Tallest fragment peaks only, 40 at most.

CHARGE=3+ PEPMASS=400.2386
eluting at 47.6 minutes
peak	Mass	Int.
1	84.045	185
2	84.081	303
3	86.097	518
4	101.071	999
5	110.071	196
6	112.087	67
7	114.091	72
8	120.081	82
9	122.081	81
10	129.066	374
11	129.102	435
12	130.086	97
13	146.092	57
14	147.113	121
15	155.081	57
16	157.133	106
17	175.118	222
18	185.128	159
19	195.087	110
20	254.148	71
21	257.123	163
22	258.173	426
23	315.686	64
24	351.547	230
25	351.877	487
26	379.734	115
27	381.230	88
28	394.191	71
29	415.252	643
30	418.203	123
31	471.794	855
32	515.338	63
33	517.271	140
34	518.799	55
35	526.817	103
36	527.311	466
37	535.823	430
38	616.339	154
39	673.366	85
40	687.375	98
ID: GAQLAKDIARR
Match confidence: secure, 99%
Not ruled out: -
Chemical formula: C50H91N19O15; Precursor mass error: -0.2 ppm; Intensity explained: 69%; Bond coverage: 8 of 10; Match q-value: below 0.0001; Precursor neutral mass: 1197.694 Da; Residues whose order the peaks leave open: I8-R10
Assigned peaks:
* 84.05 = immonium Q-NH3
* 84.08 = immonium K-NH3
* 86.10 = immonium L/I
* 101.07 = a2
* 112.09 = immonium R-NH3
* 129.07 = b2
* 157.13 = LA-CO internal
* 175.12 = y1
* 185.13 = LA internal
* 257.12 = b3
* 258.17 = y4^2
* 315.69 = y5^2
* 379.73 = y6^2
* 381.23 = y10^3
* 415.25 = y7^2
* 471.79 = y8^2
* 515.34 = y4
* 526.82 = y9-H2O^2
* 527.31 = y9-NH3^2
* 535.82 = y9^2

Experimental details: Species listed for the study: Homo sapiens and Mus musculus. Digestion of the proteins employed trypsin. The spectra were recorded on Q Exactive.